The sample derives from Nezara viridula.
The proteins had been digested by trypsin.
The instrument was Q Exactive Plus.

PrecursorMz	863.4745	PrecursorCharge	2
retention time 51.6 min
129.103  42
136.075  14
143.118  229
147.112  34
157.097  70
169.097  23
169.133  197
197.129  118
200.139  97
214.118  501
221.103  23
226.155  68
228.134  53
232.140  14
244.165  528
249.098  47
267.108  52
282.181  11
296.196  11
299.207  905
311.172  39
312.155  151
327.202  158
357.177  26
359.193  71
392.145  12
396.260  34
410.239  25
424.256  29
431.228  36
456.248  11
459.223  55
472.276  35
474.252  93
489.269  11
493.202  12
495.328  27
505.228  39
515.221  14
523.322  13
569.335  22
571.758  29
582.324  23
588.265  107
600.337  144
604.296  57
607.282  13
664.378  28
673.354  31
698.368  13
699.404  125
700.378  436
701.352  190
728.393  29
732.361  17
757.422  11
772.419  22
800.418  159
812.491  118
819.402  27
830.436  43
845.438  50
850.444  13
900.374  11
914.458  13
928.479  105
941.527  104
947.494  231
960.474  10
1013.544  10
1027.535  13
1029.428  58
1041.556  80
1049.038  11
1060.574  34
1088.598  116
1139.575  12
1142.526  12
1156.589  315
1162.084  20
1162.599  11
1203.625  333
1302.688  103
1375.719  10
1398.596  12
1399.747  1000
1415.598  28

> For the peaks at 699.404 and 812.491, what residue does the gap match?
Difference 113.087, in line with leucine or isoleucine (L/I) (residue mass 113.084).

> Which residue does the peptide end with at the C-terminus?
It is lysine (K).

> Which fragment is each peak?
147.112 y(1) +K, 244.165 y(2) +P, 359.193 y(3) +D, 472.276 y(4) +I, 600.337 y(5) +Q, 699.404 y(6) +V, 812.491 y(7) +L, 941.527 y(8) +E, 1088.598 y(9) +F, 1203.625 y(10) +D, 1302.688 y(11) +V, 1399.747 y(12) +P, 700.378 y(12)++, 157.097 b(2) +VG, 214.118 b(3) +G, 327.202 b(4) +I, 424.256 b(5) +P, 523.322 b(6) +V, 914.458 b(9) +DFE, 1027.535 b(10) +L, 226.155 y(2)-H2O, 582.324 y(5)-H2O, 129.103 a(2), 299.207 a(4), 396.260 a(5), 495.328 a(6), 169.133 int. PV-CO, 197.129 int. PV, 200.139 int. VQ-CO, 228.134 int. VQ, 312.155 int. PVD, 357.177 int. QID, 392.145 int. DFE, 456.248 int. VQID, 459.223 int. PVDF, 489.269 int. FELV, 505.228 int. DFEL, 588.265 int. PVDFE, 701.352 int. PVDFEL

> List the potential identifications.
VGGIPVDFELVQIDPK
How sure: 99%
Other possibilities: nothing close